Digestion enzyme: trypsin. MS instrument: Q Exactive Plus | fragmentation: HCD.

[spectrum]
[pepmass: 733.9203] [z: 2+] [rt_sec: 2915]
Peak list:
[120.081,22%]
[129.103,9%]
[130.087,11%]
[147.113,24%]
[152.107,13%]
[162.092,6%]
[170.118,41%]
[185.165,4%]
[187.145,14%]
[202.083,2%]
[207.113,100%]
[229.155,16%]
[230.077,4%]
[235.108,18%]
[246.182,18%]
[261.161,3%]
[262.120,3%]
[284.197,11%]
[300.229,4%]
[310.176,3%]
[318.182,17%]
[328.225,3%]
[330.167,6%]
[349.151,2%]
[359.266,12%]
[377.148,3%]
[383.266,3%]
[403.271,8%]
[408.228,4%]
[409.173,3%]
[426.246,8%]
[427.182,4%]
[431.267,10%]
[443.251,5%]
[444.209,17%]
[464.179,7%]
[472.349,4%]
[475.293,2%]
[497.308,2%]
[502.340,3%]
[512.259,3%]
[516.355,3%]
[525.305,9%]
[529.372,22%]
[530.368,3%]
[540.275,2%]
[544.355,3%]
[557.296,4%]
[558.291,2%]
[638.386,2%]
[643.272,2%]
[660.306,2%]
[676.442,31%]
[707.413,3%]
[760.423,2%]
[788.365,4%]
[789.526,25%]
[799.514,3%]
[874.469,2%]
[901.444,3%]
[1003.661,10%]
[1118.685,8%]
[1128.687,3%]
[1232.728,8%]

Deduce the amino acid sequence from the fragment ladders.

The precursor m/z of 733.9203 at charge 2+ translates to a neutral mass of 1465.826 Da.

y ladder, read from the C-terminal end, beginning with water plus a proton (19.018):
y1 147.113: +128.095 = K
y2 246.182: +99.069 = V
y3 359.266: +113.084 = L/I
y4 472.349: +113.083 = L/I
y5 529.372: +57.023 = G
y6 676.442: +147.070 = F
y7 789.526: +113.084 = L/I
y(n) 1003.661: +214.135 = a gap, perhaps L/I + T
y(n) 1118.685: +115.024 = D
y(n) 1232.728: +114.043 = N
Beyond the last y ion, up to the whole peptide (MH+): 234.11 = a gap, perhaps A + Y, or F + S, or H + P

The b series is read from the N-terminus and starts from a proton (1.007):
b2 235.108: +234.101 = a gap, perhaps A + Y, or F + S, or H + P
b3 349.151: +114.043 = N
b4 464.179: +115.028 = D

Putting the steps together: {234.101}ND{214.135}LFGLLVK. This is not a full sequence. L stands for leucine or isoleucine, which have the same mass.

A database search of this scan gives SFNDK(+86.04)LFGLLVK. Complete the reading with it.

234.101: SF, 234.100 by calculation
214.135: K(+86.04), 214.132 by calculation
Its calculated mass is 1465.818 Da, and the precursor gives 1465.826.

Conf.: probable
Peak assignments: y1 = 147.113, y2 = 246.182, y3 = 359.266, y4 = 472.349, y5 = 529.372, y6 = 676.442, y7 = 789.526, y8 = 1003.661, y9 = 1118.685, y10 = 1232.728, b2 = 235.108, b3 = 349.151, b4 = 464.179, y1-H2O = 129.103, y1-NH3 = 130.087, y2-NH3 = 229.155, b5-H2O = 660.306, a2 = 207.113, internal ND-CO = 202.083, internal ND = 230.077, internal LF = 261.161, internal FN = 262.120, internal GLL = 284.197, internal K(+86.04)L-CO = 300.229, internal LFG = 318.182, internal K(+86.04)L = 328.225, internal DK(+86.04) = 330.167, internal FND = 377.148, internal GLLV = 383.266, internal LFGL = 431.267, internal DK(+86.04)L = 443.251, internal NDK(+86.04) = 444.209, internal K(+86.04)LF = 475.293, internal NDK(+86.04)L = 557.296, immonium F = 120.081